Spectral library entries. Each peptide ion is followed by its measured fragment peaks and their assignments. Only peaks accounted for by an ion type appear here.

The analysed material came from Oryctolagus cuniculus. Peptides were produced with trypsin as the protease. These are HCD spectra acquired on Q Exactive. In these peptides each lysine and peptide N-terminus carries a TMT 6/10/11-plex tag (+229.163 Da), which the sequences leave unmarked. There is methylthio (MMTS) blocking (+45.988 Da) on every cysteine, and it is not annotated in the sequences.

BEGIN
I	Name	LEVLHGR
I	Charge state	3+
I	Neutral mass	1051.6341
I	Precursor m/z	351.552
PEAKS
m/z 102.0555 I 13 (immonium E)
m/z 110.0715 I 93 (immonium H)
m/z 158.0925 I 10 (y1-17)
m/z 175.1190 I 28 (y1)
m/z 185.1033 I 26 (y3(2+))
m/z 230.1702 I 26 (whole tag)
m/z 232.1404 I 36 (y2)
m/z 251.1505 I 8 (internal LH)
m/z 315.2585 I 13 (a1)
m/z 343.2536 I 26 (b1)
m/z 369.1988 I 60 (y3)
m/z 444.3022 I 16 (a2)
m/z 472.2968 I 100 (b2)
m/z 543.3726 I 12 (a3)
END
Confidence in the match: 90%

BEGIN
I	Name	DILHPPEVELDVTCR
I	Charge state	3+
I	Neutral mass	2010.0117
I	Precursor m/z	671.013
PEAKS
m/z 110.0716 I 83 (immonium H)
m/z 158.0922 I 12 (y1-17)
m/z 175.1189 I 19 (y1)
m/z 199.1074 I 34 (internal PE-28)
m/z 227.1022 I 26 (internal PE)
m/z 324.1552 I 27 (internal PPE)
m/z 345.1967 I 47 (b1)
m/z 430.2854 I 25 (a2)
m/z 458.2811 I 65 (b2)
m/z 524.2318 I 20 (y4)
m/z 543.3724 I 13 (a3)
m/z 571.3653 I 100 (b3)
m/z 680.4276 I 19 (a4)
m/z 708.4213 I 16 (b4)
m/z 752.3419 I 15 (y6)
m/z 881.3811 I 23 (y7)
m/z 980.4509 I 18 (y8)
m/z 1206.5430 I 27 (y10)
END
Confidence in the match: 99%

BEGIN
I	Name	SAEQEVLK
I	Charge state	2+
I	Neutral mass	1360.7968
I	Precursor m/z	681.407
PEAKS
m/z 230.1702 I 100 (whole tag)
m/z 317.2013 I 30 (b1)
m/z 376.2747 I 55 (y1)
m/z 388.2381 I 18 (b2)
m/z 489.3578 I 36 (y2)
m/z 517.2820 I 21 (b3)
m/z 588.4279 I 20 (y3)
m/z 645.3397 I 30 (b4)
m/z 672.3973 I 22 (precursor-18(2+))
m/z 717.4682 I 19 (y4)
m/z 774.3802 I 41 (b5)
m/z 873.4534 I 45 (b6)
m/z 986.5333 I 18 (b7)
END
Confidence in the match: 99%

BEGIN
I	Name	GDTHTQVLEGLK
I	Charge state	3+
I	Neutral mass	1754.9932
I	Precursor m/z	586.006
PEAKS
m/z 101.0714 I 25 (immonium Q)
m/z 110.0716 I 100 (immonium H)
m/z 230.1135 I 27 (internal TQ)
m/z 230.1700 I 56 (whole tag)
m/z 239.1138 I 16 (internal TH)
m/z 320.6661 I 42 (b4(2+))
m/z 362.1843 I 75 (b5-18(2+))
m/z 371.1890 I 52 (b5(2+))
m/z 376.2755 I 65 (y1)
m/z 402.2183 I 70 (b2)
m/z 426.2138 I 60 (b6-18(2+))
m/z 435.2194 I 68 (b6(2+))
m/z 475.7461 I 9 (b7-18(2+))
m/z 484.7544 I 16 (b7(2+))
m/z 489.3594 I 21 (y2)
m/z 503.2662 I 64 (b3)
m/z 546.3812 I 74 (y3)
m/z 612.3306 I 18 (a4)
m/z 640.3254 I 28 (b4)
m/z 675.4239 I 59 (y4)
m/z 723.3615 I 14 (b5-18)
m/z 741.3729 I 11 (b5)
m/z 788.5072 I 41 (y5)
m/z 887.5740 I 13 (y6)
END
Confidence in the match: 99%